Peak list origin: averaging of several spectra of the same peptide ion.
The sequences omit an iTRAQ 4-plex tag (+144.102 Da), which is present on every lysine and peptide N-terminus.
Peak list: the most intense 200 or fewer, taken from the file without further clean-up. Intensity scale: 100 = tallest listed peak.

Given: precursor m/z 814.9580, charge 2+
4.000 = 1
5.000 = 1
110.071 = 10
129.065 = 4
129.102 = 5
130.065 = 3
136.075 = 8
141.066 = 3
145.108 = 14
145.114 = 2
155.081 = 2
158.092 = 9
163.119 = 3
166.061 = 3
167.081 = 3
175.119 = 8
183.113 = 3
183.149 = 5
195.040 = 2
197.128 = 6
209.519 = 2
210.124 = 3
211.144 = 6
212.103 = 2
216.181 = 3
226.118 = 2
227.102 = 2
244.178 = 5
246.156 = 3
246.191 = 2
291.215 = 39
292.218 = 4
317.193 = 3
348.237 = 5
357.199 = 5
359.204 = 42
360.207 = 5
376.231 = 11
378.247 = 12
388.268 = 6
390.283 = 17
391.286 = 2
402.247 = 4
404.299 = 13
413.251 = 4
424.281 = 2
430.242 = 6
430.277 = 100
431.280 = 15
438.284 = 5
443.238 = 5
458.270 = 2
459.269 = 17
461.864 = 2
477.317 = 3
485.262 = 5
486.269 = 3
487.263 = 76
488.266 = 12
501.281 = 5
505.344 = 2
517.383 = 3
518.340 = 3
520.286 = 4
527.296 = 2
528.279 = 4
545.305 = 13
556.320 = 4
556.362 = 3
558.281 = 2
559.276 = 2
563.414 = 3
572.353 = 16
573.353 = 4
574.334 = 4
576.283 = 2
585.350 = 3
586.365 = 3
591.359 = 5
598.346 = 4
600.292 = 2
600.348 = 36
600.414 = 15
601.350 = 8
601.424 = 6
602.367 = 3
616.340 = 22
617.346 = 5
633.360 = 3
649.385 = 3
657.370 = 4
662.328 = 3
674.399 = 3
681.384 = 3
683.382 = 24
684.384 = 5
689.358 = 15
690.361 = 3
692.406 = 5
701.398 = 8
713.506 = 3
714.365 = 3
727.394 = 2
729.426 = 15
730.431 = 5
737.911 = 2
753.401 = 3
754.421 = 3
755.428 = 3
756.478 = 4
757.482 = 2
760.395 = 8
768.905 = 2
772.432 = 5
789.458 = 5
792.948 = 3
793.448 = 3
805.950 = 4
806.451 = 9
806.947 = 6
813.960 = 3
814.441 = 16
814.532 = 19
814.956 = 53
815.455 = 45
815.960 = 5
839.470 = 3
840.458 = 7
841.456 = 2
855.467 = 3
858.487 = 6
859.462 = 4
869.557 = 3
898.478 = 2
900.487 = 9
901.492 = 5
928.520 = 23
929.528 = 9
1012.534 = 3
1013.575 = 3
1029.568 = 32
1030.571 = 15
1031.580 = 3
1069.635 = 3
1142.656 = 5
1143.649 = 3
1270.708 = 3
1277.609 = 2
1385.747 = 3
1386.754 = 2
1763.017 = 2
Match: VDQLTAQLADLAAR
Confidence in the match: very strong
Mods: only the fixed ones | Intensity explained: 62% | Bond coverage: 13 of 13 | Stretches of unproven order: none
Peak identities: 145.108 tag ion, 158.092 y1-NH3, 175.119 y1, 216.181 a1, 244.178 b1, 246.156 y2, 317.193 y3, 359.204 b2, 360.207 b2 13C, 413.251 y4-NH3, 430.277 y4, 431.280 y4 13C, 459.269 a3, 487.263 b3, 488.266 b3 13C, 527.296 y5-H2O, 528.279 y5-NH3, 545.305 y5, 572.353 a4, 573.353 a4 13C, 600.348 b4, 601.350 b4 13C, 616.340 y6, 617.346 y6 13C, 683.382 b5-H2O, 684.384 b5-H2O 13C, 701.398 b5, 729.426 y7, 730.431 y7 13C, 754.421 b6-H2O, 755.428 b6-H2O 13C, 772.432 b6, 805.950 parent-H2O++, 806.451 parent-NH3++, 806.947 parent-NH3++ 13C, 814.956 parent++, 815.455 parent++ 13C, 815.960 parent++ 13C2, 839.470 y8-H2O, 840.458 y8-NH3, 841.456 y8-NH3 13C, 900.487 b7, 901.492 b7 13C, 928.520 y9, 929.528 y9 13C, 1012.534 y10-NH3, 1013.575 b8, 1029.568 y10, 1030.571 y10 13C, 1031.580 y10 13C2, 1142.656 y11, 1143.649 y11 13C, 1270.708 y12, 1385.747 y13, 1386.754 y13 13C

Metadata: Organism: Plasmodium falciparum. MS/MS fragmentation: HCD.